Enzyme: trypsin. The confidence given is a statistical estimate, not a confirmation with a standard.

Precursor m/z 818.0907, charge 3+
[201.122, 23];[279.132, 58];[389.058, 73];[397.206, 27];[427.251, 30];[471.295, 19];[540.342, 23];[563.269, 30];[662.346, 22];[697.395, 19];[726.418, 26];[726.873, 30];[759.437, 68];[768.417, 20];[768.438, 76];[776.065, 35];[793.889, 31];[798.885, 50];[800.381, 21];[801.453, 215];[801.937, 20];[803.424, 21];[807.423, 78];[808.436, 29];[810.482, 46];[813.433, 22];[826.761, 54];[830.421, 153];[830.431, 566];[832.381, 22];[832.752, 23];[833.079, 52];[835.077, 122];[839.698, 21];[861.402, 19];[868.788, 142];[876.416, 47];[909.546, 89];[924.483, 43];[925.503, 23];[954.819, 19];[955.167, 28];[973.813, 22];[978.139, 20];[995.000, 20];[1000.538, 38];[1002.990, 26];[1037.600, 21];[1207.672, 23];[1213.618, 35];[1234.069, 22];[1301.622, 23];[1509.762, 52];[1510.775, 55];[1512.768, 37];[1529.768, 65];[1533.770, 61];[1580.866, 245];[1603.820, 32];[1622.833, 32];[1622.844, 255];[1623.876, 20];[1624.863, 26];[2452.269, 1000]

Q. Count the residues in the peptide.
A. 23 residues.

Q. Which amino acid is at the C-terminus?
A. Lysine, written K.

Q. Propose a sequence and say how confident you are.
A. IPIFPEIVQNGDEGIPAVEASEK [99%]

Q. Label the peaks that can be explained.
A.
* 471.295 = b4
* 563.269 = y5
* 662.346 = y6
* 697.395 = b6
* 810.482 = b7
* 830.421 = y8
* 909.546 = b8
* 925.503 = y9-H2O
* 1000.538 = y10
* 1037.600 = b9
* 1301.622 = y13
* 1509.762 = b14
* 1510.775 = b14 iso1
* 1622.844 = b15
* 2452.269 = precursor

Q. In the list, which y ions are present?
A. y5, y6, y8, y10 and y13.

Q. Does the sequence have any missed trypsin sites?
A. No missed sites.

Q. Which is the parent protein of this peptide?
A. Iron-sulfur cluster carrier protein (CPM_1883, A0A1N5WQI8), residues 247 to 269.

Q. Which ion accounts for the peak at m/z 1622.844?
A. The signal at m/z 1622.844 is annotated b15: the first 15 residues (IPIFPEIVQNGDEGI), charge 1+.